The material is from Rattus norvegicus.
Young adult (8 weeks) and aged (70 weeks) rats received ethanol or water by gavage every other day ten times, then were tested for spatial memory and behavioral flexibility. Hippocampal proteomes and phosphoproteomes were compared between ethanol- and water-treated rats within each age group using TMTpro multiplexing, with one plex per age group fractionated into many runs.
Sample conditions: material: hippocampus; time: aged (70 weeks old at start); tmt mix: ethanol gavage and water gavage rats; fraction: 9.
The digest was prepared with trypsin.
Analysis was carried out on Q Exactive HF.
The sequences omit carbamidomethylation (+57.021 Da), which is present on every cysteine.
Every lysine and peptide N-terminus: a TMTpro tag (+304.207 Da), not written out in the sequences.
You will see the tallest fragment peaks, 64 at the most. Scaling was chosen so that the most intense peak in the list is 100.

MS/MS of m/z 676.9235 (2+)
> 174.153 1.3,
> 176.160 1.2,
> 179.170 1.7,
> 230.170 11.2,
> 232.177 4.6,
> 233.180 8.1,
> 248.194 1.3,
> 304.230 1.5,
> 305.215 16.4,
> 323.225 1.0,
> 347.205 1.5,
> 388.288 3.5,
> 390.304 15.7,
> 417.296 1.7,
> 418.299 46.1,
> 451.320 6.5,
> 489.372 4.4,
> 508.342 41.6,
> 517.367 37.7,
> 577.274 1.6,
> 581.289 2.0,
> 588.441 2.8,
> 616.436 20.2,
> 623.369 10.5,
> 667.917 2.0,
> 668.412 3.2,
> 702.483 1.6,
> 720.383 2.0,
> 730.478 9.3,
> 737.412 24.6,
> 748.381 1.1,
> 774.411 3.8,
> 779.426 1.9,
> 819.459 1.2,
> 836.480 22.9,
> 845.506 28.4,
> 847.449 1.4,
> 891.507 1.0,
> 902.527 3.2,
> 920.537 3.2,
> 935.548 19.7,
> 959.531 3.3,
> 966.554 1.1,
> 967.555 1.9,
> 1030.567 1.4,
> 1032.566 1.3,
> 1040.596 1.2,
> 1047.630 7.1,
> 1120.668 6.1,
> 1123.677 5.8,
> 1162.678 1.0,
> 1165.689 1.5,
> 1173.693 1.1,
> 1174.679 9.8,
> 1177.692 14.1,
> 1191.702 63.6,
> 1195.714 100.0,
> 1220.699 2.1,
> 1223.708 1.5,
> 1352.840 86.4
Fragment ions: 451.320 is y1 +K; 508.342 is y2 +G; 623.369 is y3 +D; 737.412 is y4 +N; 836.480 is y5 +V; 935.548 is y6 +V; 418.299 is b1 +L; 517.367 is b2 +V; 616.436 is b3 +V; 730.478 is b4 +N; 845.506 is b5 +D; 902.527 is b6 +G; 720.383 is y4-NH3; 819.459 is y5-NH3; 390.304 is a1; 489.372 is a2; 588.441 is a3; 702.483 is a4; 667.917 is p-H2O++; 668.412 is p-NH3++; 1352.840 is p; 305.215 is tag ion
Proposed peptide: LVVNDGK (confidence 99%)
Formula: C48[13C]14H107N11[15N]4O17
Precursor mass error: +0.3 ppm
Explained intensity: 59%
Bond coverage: 6 of 6
Species: Rattus norvegicus
Order taken from the database: none